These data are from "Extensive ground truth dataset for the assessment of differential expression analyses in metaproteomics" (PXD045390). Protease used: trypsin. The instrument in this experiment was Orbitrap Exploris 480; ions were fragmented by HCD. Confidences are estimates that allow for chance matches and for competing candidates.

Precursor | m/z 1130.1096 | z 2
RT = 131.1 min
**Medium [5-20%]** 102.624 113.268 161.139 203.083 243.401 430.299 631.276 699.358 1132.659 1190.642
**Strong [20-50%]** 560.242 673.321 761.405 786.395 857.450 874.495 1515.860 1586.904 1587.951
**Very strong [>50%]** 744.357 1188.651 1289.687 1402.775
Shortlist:
1) AMLEDIAILTGGTVISEDLGIK, 90%
Elemental formula: C99H171N23O34S; Calculated monoisotopic mass: 2258.2080 Da; Mass error: -1.5 ppm; Intensity explained: 79%; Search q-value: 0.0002; Observed mass: 2258.205 Da
Identified fragments: {"b2": 203.083, "y4": 430.299, "b5": 560.242, "b6": 673.321, "b7": 744.357, "y7": 761.405, "b8": 857.450, "y8": 874.495, "y12": 1188.651, "y13": 1289.687, "y14": 1402.775, "y15": 1515.860, "y16": 1586.904}